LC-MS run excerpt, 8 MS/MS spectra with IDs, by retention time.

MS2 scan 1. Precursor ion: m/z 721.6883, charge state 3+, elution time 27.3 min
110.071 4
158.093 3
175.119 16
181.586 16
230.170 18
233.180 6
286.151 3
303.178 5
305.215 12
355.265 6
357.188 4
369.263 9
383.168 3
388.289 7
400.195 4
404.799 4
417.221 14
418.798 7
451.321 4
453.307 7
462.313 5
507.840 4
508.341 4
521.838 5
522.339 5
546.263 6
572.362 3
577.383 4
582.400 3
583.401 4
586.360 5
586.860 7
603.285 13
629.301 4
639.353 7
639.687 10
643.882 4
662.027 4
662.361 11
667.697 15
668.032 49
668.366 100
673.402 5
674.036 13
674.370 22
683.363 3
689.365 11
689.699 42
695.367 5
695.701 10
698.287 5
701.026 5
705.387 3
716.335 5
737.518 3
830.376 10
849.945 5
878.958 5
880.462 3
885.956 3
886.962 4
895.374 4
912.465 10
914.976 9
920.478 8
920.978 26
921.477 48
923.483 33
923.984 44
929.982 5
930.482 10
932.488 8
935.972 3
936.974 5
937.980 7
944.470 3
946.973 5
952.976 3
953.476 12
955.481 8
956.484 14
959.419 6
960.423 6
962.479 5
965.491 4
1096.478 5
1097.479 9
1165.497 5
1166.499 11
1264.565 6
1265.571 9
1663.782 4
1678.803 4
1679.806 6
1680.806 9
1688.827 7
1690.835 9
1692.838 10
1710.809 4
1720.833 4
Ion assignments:
m/z 175.119: y1
m/z 303.178: y2
m/z 417.221: y3
m/z 546.263: y4
m/z 737.518: b1
m/z 369.263: b1 2+
m/z 418.798: b2 2+
m/z 158.093: y1-NH3
m/z 286.151: y2-NH3
m/z 400.195: y3-NH3
m/z 629.301: y5-CH4SO
m/z 716.335: y6-CH4SO
m/z 830.376: y7-CH4SO
m/z 959.419: y8-CH4SO
m/z 1096.478: y9-CH4SO
m/z 453.307: b3-H3PO4 2+
m/z 521.838: b4-H3PO4 2+
m/z 586.360: b5-H3PO4 2+
m/z 683.363: b6-H2O 2+
m/z 110.071: imm. H
m/z 305.215: cleaved tag
m/z 522.339: b4-H3PO4 2+ 13C
m/z 586.860: b5-H3PO4 2+ 13C
m/z 960.423: y8-CH4SO 13C
Leading candidate: (tmtpro)-K(tmtpro)VS(ph)HENSM(ox)ENQR
Assignment confidence: 90%
Calculated monoisotopic mass: 2162.0437 Da

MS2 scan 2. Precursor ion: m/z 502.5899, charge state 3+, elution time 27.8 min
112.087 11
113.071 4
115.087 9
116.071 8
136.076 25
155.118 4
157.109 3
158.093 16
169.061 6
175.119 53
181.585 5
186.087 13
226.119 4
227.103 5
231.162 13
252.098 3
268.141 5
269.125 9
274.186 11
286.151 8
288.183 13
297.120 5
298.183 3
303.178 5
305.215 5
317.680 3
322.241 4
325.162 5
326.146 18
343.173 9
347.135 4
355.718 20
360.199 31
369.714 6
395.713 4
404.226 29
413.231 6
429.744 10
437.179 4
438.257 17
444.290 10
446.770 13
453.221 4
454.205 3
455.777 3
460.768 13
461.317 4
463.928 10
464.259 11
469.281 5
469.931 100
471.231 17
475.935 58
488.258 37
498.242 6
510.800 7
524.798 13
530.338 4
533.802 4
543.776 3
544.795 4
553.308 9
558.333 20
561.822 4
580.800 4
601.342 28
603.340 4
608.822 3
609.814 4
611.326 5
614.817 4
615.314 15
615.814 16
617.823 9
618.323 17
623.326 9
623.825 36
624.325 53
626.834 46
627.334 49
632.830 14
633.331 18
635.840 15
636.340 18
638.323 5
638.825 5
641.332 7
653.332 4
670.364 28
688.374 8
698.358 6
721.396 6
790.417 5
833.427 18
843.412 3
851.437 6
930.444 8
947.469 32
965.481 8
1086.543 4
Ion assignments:
m/z 175.119: y1
m/z 303.178: y2
m/z 360.199: y3
m/z 488.258: y4
m/z 601.342: y5
m/z 461.317: b1
m/z 231.162: b1 2+
m/z 288.183: b2 2+
m/z 369.714: b3 2+
m/z 157.109: y1-H2O
m/z 158.093: y1-NH3
m/z 286.151: y2-NH3
m/z 343.173: y3-NH3
m/z 471.231: y4-NH3
m/z 670.364: y6-H3PO4
m/z 833.427: y7-H3PO4
m/z 947.469: y8-H3PO4
m/z 558.333: b2-NH3
m/z 721.396: b3-NH3
m/z 404.226: b4-H3PO4 2+
m/z 460.768: b5-H3PO4 2+
m/z 524.798: b6-H3PO4 2+
m/z 553.308: b7-H3PO4 2+
m/z 469.931: parent-H3PO4 3+
m/z 186.087: internal QG
m/z 112.087: imm. R-NH3
m/z 136.076: imm. Y
m/z 305.215: cleaved tag
Leading candidate: (tmtpro)-RNYS(ph)LQGQR
Assignment confidence: 99%
Calculated monoisotopic mass: 1504.7472 Da

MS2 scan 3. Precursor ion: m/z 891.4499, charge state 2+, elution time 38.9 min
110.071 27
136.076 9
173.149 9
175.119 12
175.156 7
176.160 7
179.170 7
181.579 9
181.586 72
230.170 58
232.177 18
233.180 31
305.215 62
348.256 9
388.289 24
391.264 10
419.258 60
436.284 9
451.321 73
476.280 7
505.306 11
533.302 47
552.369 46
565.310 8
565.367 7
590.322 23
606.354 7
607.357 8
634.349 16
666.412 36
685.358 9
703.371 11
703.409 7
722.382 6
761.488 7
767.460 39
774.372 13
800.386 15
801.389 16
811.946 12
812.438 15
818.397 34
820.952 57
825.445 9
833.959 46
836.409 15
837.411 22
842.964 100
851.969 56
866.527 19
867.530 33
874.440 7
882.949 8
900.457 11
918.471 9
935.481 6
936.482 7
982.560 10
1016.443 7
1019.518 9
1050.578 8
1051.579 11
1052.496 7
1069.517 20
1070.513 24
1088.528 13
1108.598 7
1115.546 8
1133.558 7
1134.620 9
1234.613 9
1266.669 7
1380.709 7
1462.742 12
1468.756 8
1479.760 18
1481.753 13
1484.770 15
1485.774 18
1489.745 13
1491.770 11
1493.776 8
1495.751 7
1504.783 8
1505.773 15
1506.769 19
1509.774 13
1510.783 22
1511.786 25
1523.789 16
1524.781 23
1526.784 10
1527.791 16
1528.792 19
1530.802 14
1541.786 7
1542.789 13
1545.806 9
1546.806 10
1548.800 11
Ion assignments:
m/z 451.321: y1
m/z 552.369: y2
m/z 666.412: y3
m/z 767.460: y4
m/z 866.527: y5
m/z 419.258: b1
m/z 533.302: b2
m/z 634.349: b3
m/z 1050.578: y7-H3PO4
m/z 703.371: b4-H3PO4
m/z 818.397: b5-H3PO4
m/z 391.264: a1
m/z 505.306: a2
m/z 606.354: a3
m/z 305.215: cleaved tag
Leading candidate: (tmtpro)-NNTS(ph)DVTNTK(tmtpro)
Assignment confidence: 95%
Calculated monoisotopic mass: 1780.8854 Da

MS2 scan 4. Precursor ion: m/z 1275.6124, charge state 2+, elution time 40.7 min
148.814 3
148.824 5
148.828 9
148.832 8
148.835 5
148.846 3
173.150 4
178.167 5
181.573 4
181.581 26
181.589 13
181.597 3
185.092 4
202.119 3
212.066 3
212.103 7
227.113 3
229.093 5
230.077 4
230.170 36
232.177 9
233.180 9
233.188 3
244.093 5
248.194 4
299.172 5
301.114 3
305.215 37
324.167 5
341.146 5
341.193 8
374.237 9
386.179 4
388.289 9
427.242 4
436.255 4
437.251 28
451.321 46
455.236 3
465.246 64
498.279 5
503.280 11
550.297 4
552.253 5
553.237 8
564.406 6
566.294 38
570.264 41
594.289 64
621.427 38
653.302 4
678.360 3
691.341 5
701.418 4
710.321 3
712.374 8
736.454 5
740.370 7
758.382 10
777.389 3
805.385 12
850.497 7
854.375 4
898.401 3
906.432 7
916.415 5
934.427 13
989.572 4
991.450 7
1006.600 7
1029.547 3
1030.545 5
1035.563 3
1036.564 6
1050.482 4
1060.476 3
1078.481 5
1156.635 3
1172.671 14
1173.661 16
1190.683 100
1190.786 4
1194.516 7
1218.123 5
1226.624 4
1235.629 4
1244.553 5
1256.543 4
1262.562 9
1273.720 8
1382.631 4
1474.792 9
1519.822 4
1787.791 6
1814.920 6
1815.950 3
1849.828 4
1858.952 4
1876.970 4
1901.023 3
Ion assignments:
m/z 451.321: y1
m/z 564.406: y2
m/z 621.427: y3
m/z 736.454: y4
m/z 850.497: y5
m/z 1006.600: y6
m/z 1190.683: y8
m/z 465.246: b1
m/z 594.289: b2
m/z 691.341: b3
m/z 805.385: b4
m/z 934.427: b5
m/z 991.450: b6
m/z 1078.481: b7
m/z 989.572: y6-NH3
m/z 1172.671: y8-H2O
m/z 1173.661: y8-NH3
m/z 1273.720: y9-H3PO4
m/z 1858.952: y15-H3PO4
m/z 916.415: b5-H2O
m/z 1060.476: b7-H2O
m/z 1262.562: b9-H3PO4
m/z 437.251: a1
m/z 566.294: a2
m/z 777.389: a4
m/z 906.432: a5
m/z 1050.482: a7
m/z 1226.624: parent-H3PO4 2+
m/z 185.092: internal PS
m/z 212.103: internal PN
m/z 230.077: internal ND
m/z 244.093: internal NE
m/z 301.114: internal NEG
m/z 341.146: internal EPN
m/z 341.193: internal PSR
m/z 386.179: internal RND
m/z 455.236: internal PSRN
m/z 570.264: internal PSRND
m/z 305.215: cleaved tag
Leading candidate: (tmtpro)-C(cam)EPNEGSTT(ph)PSRNDGIK(tmtpro)
Assignment confidence: 95%
Calculated monoisotopic mass: 2549.2078 Da

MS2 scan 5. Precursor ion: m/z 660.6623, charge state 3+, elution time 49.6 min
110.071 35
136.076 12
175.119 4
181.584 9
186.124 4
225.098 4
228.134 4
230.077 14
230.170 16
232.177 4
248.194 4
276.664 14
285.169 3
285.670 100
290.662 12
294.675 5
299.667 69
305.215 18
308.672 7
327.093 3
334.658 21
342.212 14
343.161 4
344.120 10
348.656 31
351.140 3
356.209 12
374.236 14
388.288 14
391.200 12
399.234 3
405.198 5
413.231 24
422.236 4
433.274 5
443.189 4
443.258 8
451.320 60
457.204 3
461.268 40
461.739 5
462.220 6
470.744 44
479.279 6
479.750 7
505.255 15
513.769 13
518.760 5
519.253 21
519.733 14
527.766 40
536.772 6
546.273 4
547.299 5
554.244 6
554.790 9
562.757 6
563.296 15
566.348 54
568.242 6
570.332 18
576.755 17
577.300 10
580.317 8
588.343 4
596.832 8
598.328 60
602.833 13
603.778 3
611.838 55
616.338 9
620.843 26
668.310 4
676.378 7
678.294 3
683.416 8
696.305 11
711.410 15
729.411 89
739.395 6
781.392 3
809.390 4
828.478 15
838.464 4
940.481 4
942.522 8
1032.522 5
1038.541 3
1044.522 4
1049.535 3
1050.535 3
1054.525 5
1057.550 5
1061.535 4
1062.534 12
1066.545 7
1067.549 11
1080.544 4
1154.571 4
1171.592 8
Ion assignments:
m/z 451.320: y1
m/z 566.348: y2
m/z 729.411: y3
m/z 828.478: y4
m/z 942.522: y5
m/z 1057.550: y6
m/z 1171.592: y7
m/z 696.305: b3
m/z 348.656: b3 2+
m/z 809.390: b4
m/z 405.198: b4 2+
m/z 462.220: b5 2+
m/z 519.733: b6 2+
m/z 576.755: b7 2+
m/z 1154.571: y7-NH3
m/z 461.268: b2-H3PO4
m/z 598.328: b3-H3PO4
m/z 678.294: b3-H2O
m/z 299.667: b3-H3PO4 2+
m/z 711.410: b4-H3PO4
m/z 356.209: b4-H3PO4 2+
m/z 413.231: b5-H3PO4 2+
m/z 940.481: b6-H3PO4
m/z 470.744: b6-H3PO4 2+
m/z 1054.525: b7-H3PO4
m/z 527.766: b7-H3PO4 2+
m/z 568.242: b7-NH3 2+
m/z 577.300: b8-H3PO4 2+
m/z 668.310: a3
m/z 781.392: a4
m/z 225.098: internal SH
m/z 228.134: internal IN
m/z 230.077: internal ND
m/z 343.161: internal IND
m/z 344.120: internal NDN
m/z 443.189: internal NDNV
m/z 457.204: internal INDN
m/z 110.071: imm. H
m/z 136.076: imm. Y
m/z 305.215: cleaved tag
Leading candidate: (tmtpro)-S(ph)SHINDNVYDK(tmtpro)
Assignment confidence: 95%
Calculated monoisotopic mass: 1978.9647 Da

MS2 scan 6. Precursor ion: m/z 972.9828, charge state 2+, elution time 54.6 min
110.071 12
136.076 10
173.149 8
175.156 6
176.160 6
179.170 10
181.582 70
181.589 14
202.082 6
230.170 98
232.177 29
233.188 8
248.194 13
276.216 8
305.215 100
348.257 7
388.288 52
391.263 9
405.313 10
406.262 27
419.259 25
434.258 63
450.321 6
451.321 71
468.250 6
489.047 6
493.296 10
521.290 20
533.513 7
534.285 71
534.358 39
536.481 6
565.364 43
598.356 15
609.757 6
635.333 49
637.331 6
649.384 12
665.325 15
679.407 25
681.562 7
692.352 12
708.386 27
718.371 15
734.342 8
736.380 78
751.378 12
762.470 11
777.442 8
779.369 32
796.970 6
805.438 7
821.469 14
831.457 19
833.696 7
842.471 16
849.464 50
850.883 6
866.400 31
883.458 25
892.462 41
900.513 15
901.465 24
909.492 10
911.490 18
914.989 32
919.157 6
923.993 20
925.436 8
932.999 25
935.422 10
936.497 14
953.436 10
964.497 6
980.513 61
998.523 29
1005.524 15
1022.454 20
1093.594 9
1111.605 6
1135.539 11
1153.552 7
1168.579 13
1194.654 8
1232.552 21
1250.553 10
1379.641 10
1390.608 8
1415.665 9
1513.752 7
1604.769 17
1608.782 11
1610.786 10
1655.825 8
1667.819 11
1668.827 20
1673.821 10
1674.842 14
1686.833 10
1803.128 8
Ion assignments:
m/z 451.321: y1
m/z 565.364: y2
m/z 679.407: y3
m/z 842.471: y4
m/z 434.258: b1
m/z 521.290: b2
m/z 635.333: b3
m/z 736.380: b4
m/z 849.464: b5
m/z 936.497: b6
m/z 911.490: y5-H3PO4
m/z 998.523: y6-H3PO4
m/z 1111.605: y7-H3PO4
m/z 718.371: b4-H2O
m/z 831.457: b5-H2O
m/z 1005.524: b7-H3PO4
m/z 1168.579: b8-H3PO4
m/z 406.262: a1
m/z 493.296: a2
m/z 708.386: a4
m/z 821.469: a5
m/z 923.993: parent-H3PO4 2+
m/z 136.076: imm. Y
m/z 305.215: cleaved tag
Leading candidate: (tmtpro)-ESNTLSS(ph)YNNK(tmtpro)
Assignment confidence: 99%
Calculated monoisotopic mass: 1943.9487 Da
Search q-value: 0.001

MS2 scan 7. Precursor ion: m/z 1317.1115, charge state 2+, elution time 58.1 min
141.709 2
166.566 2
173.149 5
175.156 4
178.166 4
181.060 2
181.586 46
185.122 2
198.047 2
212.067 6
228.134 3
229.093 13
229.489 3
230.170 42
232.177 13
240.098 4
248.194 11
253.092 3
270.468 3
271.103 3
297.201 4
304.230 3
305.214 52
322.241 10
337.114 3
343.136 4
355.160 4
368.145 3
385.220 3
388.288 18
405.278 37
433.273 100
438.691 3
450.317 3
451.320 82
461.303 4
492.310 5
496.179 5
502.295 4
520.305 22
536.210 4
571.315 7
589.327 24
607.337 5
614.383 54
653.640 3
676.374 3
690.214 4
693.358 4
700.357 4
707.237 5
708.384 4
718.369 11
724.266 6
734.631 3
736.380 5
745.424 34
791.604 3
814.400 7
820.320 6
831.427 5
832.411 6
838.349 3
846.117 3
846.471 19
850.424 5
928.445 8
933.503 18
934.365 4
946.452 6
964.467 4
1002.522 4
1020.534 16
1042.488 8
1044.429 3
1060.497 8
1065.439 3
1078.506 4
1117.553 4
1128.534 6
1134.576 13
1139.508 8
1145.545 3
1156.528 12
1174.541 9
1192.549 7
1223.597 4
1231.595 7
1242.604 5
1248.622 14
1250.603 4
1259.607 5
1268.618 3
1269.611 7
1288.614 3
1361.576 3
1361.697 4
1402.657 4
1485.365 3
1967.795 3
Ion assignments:
m/z 451.320: y1
m/z 614.383: y2
m/z 745.424: y3
m/z 846.471: y4
m/z 933.503: y5
m/z 1020.534: y6
m/z 1134.576: y7
m/z 1248.622: y8
m/z 1361.697: y9
m/z 433.273: b1
m/z 520.305: b2
m/z 1044.429: b6
m/z 1002.522: y6-H2O
m/z 1117.553: y7-NH3
m/z 1231.595: y8-NH3
m/z 502.295: b2-H2O
m/z 589.327: b3-H3PO4
m/z 718.369: b4-H3PO4
m/z 832.411: b5-H3PO4
m/z 946.452: b6-H3PO4
m/z 1060.497: b7-H3PO4
m/z 1174.541: b8-H3PO4
m/z 405.278: a1
m/z 492.310: a2
m/z 228.134: internal NI
m/z 229.093: internal NN
m/z 343.136: internal NNN
m/z 305.214: cleaved tag
Leading candidate: (tmtpro)-QSS(ph)ENNNNINNSSTMYK(tmtpro)
Assignment confidence: 98%
Calculated monoisotopic mass: 2632.2086 Da

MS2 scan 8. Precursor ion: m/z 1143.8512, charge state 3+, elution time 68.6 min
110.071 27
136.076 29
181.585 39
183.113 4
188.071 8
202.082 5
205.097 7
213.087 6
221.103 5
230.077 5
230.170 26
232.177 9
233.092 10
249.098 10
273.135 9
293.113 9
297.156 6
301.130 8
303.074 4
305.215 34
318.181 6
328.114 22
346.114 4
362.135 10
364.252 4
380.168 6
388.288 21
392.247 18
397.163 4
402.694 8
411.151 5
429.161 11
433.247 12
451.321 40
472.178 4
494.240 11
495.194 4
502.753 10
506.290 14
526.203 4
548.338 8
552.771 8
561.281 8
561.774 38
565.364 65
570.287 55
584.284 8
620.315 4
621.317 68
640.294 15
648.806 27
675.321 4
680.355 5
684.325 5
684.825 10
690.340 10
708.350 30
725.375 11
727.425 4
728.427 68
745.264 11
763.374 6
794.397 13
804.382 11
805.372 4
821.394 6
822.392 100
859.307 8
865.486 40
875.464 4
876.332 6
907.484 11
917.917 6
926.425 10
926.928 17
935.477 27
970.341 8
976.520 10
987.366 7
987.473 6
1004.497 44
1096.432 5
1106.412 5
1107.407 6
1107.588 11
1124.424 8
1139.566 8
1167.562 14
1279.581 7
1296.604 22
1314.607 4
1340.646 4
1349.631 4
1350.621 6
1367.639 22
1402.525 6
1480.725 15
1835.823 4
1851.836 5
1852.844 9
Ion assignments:
m/z 451.321: y1
m/z 565.364: y2
m/z 728.427: y3
m/z 865.486: y4
m/z 433.247: y4 2+
m/z 1107.588: y6
m/z 1851.836: y13
m/z 926.425: y13 2+
m/z 392.247: b1
m/z 506.290: b2
m/z 621.317: b3
m/z 708.350: b4
m/z 822.392: b5
m/z 935.477: b6
m/z 548.338: y2-NH3
m/z 976.520: y5-NH3
m/z 917.917: y13-NH3 2+
m/z 690.340: b4-H2O
m/z 804.382: b5-H2O
m/z 805.372: b5-NH3
m/z 1004.497: b7-H3PO4
m/z 1167.562: b8-H3PO4
m/z 1296.604: b9-H3PO4
m/z 1367.639: b10-H3PO4
m/z 1480.725: b11-H3PO4
m/z 364.252: a1
m/z 680.355: a4
m/z 794.397: a5
m/z 907.484: a6
m/z 202.082: internal SN
m/z 213.087: internal PD
m/z 230.077: internal ND
m/z 273.135: internal HY-CO
m/z 293.113: internal YE
m/z 301.130: internal HY
m/z 328.114: internal PDD
m/z 380.168: internal NQH
m/z 429.161: internal PDDT
m/z 472.178: internal NDNQ
m/z 495.194: internal DNQH
m/z 110.071: imm. H
m/z 136.076: imm. Y
m/z 305.215: cleaved tag
m/z 926.928: y13 2+ 13C
m/z 1852.844: y13 13C
Leading candidate: (tmtpro)-SNDSNIS(ph)YEALPDDTSNDNQHYNK(tmtpro)
Assignment confidence: 99%
Calculated monoisotopic mass: 3428.5291 Da

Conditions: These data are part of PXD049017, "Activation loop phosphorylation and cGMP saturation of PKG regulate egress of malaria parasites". Sample organism: Plasmodium falciparum 3D7. Experimental condition: strain: 3D7; material: schizonts; treatment: compound 2 for 2 h then washout for 15 min; extract: phosphopeptides (SMOAC TiO2 and Fe-NTA), high pH reversed-phase fraction; tmt mix: PKG-GFP control, pkg T695A and pkg T695E lines (rapamycin treated), 3 biological x 2 technical replicates; fraction: 4. For digestion, trypsin was used. Peptides were fragmented with HCD and the spectra were recorded on Orbitrap Eclipse.